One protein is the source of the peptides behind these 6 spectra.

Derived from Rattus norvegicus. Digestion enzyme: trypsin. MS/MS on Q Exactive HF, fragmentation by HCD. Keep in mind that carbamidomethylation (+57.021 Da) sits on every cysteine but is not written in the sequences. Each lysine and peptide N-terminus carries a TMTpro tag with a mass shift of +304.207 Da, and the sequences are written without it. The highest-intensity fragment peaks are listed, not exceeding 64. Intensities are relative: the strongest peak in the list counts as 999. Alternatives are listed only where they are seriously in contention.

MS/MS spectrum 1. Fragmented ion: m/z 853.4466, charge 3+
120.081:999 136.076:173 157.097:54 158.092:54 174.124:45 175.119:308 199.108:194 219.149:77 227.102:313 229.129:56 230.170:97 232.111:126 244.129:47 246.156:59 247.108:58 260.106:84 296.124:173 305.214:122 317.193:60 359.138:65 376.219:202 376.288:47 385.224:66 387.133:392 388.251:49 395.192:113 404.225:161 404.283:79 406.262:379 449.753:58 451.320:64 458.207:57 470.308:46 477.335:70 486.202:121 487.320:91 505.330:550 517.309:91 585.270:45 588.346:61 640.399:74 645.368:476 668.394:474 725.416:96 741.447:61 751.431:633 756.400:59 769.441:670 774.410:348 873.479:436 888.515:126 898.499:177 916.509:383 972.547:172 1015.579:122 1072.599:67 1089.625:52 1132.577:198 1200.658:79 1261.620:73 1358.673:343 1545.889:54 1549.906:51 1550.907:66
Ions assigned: 120.081 imm. F, 136.076 imm. Y, 157.097 internal VG, 158.092 y1-NH3, 175.119 y1, 199.108 internal PE-CO, 227.102 internal PE, 229.129 y2-NH3, 232.111 internal CV-CO, 246.156 y2, 260.106 internal CV, 305.214 tag ion, 317.193 y3, 387.133 internal PEC, 404.225 y4, 406.262 b1, 477.335 a2, 486.202 internal PECV, 487.320 b2-H2O, 505.330 b2, 517.309 y5, 585.270 internal PECVV, 588.346 y6, 640.399 a3, 645.368 y7, 668.394 b3, 741.447 a4, 751.431 b4-H2O, 756.400 y8-H2O, 769.441 b4, 774.410 y8, 873.479 y9, 888.515 a5, 898.499 b5-H2O, 916.509 b5, 972.547 y10, 1015.579 b6, 1072.599 b7, 1132.577 y11, 1200.658 b8, 1261.620 y12, 1358.673 y13
Hits:
1. TVYTFVGQPECVVEGALSAAR, probability 0.99

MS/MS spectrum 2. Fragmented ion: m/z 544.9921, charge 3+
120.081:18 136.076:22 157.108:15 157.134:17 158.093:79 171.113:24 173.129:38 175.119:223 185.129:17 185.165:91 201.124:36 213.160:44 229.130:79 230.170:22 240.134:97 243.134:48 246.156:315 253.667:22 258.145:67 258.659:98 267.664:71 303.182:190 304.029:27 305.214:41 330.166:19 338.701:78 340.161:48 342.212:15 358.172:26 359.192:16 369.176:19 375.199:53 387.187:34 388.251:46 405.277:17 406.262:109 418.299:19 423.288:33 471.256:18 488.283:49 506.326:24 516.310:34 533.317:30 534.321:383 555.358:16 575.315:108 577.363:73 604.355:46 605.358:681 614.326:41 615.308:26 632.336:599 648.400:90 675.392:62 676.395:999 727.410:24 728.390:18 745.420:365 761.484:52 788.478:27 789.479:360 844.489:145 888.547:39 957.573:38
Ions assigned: 157.108 y1-H2O, 157.134 internal AL-CO, 158.093 y1-NH3, 171.113 internal LG, 173.129 internal SL-CO, 175.119 y1, 185.129 internal AL, 185.165 internal LV-CO, 201.124 internal SL, 213.160 internal LV, 229.130 y2-NH3, 240.134 internal LGS-H2O, 243.134 internal LE, 246.156 y2, 258.145 internal LGS, 305.214 tag ion, 330.166 internal SLE, 358.172 y3-NH3, 375.199 y3, 387.187 internal GSLE, 406.262 b1, 471.256 y4-NH3, 488.283 y4, 506.326 a2, 516.310 b2-H2O, 534.321 b2, 575.315 y5, 577.363 a3, 605.358 b3, 614.326 y6-H2O, 615.308 y6-NH3, 632.336 y6, 648.400 a4, 676.395 b4, 727.410 y7-H2O, 728.390 y7-NH3, 745.420 y7, 761.484 a5, 789.479 b5, 844.489 y8, 888.547 b6, 957.573 y9
Hits:
1. TQAALVLGSLEAR, probability 0.99

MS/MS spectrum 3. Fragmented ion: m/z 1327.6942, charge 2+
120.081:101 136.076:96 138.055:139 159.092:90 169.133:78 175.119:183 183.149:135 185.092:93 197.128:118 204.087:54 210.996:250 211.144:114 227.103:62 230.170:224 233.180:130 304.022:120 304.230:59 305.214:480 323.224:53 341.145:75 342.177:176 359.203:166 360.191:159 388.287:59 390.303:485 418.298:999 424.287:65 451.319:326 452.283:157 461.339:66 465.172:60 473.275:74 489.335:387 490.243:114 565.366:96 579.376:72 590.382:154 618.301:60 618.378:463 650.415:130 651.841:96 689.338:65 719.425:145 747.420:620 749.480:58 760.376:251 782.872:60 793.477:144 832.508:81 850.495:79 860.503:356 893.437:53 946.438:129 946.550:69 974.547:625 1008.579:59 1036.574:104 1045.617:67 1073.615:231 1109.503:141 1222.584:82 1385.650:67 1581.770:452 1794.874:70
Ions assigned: 136.076 imm. Y, 169.133 internal VP-CO, 175.119 y1, 185.092 internal PS, 197.128 internal VP, 305.214 tag ion, 342.177 y3-NH3, 359.203 y3, 360.191 internal PVY, 390.303 a1, 418.298 b1, 461.339 a2, 473.275 internal PVYL, 489.335 b2, 490.243 y4, 590.382 a3, 618.301 y5, 618.378 b3, 689.338 y6, 719.425 a4, 747.420 b4, 760.376 y7, 782.872 y14-NH3^2, 832.508 a5, 860.503 b5, 946.438 y9, 946.550 a6, 974.547 b6, 1045.617 a7, 1073.615 b7, 1109.503 y10, 1222.584 y11, 1385.650 y12, 1581.770 y14, 1794.874 y16
Hits:
1. LAEELNVPVYLYGEAAQMPSR, probability 0.99

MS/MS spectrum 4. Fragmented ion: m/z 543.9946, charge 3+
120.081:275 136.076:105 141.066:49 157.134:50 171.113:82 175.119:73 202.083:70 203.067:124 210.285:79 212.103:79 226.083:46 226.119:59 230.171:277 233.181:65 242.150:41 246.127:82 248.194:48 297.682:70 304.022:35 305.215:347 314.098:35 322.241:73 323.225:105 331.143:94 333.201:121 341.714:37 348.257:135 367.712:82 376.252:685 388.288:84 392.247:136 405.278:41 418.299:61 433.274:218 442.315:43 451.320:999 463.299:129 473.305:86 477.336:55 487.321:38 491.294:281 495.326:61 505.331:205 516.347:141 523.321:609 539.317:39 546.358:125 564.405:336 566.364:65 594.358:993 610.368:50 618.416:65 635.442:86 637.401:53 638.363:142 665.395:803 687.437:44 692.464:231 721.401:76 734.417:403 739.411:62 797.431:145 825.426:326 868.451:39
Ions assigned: 120.081 imm. F, 171.113 internal LG, 242.150 internal LGA, 305.215 tag ion, 331.143 internal CLG, 348.257 a1, 376.252 b1, 451.320 y1, 495.326 a2, 523.321 b2, 564.405 y2, 566.364 a3, 594.358 b3, 618.416 y3-NH3, 635.442 y3, 637.401 a4, 665.395 b4, 692.464 y4, 797.431 a5, 825.426 b5
Hits:
1. AFAACLGAIK, probability 0.99

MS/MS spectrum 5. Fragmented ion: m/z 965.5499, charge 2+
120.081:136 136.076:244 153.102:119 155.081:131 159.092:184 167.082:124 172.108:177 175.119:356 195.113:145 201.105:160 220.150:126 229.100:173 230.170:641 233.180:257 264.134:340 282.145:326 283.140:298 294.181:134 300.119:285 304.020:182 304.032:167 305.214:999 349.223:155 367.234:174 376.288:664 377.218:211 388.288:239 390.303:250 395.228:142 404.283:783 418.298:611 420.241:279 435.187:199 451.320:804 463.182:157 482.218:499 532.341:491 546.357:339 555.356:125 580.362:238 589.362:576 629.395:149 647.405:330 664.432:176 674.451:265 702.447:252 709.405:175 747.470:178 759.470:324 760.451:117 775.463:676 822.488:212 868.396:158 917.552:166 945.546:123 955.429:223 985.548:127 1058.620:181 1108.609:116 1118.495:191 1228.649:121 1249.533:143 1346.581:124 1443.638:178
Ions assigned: 136.076 imm. Y, 159.092 imm. W, 305.214 tag ion, 376.288 a1, 404.283 b1, 451.320 y1, 532.341 b2, 580.362 y2, 589.362 b3, 674.451 a4, 702.447 b4, 709.405 y3, 759.470 b5, 822.488 y4, 917.552 a6, 945.546 b6, 985.548 y5, 1108.609 b7, 1228.649 y7
Hits:
1. VQGIGWYLEEK, probability 0.99

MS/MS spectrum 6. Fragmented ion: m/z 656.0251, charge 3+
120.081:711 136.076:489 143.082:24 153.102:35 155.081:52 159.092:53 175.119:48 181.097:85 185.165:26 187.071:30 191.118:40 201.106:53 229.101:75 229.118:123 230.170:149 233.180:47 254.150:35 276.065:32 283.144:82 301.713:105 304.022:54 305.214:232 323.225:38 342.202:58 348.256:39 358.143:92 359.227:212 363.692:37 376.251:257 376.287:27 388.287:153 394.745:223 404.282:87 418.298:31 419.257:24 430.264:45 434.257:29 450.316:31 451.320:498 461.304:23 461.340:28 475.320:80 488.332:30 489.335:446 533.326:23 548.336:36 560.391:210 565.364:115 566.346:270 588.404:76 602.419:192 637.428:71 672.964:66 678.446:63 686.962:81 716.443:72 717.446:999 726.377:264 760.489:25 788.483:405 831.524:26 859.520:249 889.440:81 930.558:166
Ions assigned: 120.081 imm. F, 136.076 imm. Y, 143.082 internal AA, 187.071 internal DA, 229.118 internal LD, 276.065 internal CD, 305.214 tag ion, 342.202 internal LLD, 348.256 a1, 363.692 y3^2, 376.251 b1, 451.320 y1, 461.340 a2, 489.335 b2, 548.336 y2-H2O, 566.346 y2, 602.419 b3, 717.446 b4, 726.377 y3, 760.489 a5, 788.483 b5, 831.524 a6, 859.520 b6, 889.440 y4, 930.558 b7
Hits:
1. ALLDAAAFYCDK, probability 0.99

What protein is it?
Formimidoyltransferase-cyclodeaminase (Ftcd, O88618).

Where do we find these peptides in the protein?
TVYTFVGQPECVVEGALSAAR (47-67), LAEELNVPVYLYGEAAQMPSR (115-135), VQGIGWYLEEK (219-229), ALLDAAAFYCDK (277-288), AFAACLGAIK (415-424), TQAALVLGSLEAR (527-539).

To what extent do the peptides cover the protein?
They cover 16% of the protein, 88 of its 541 residues.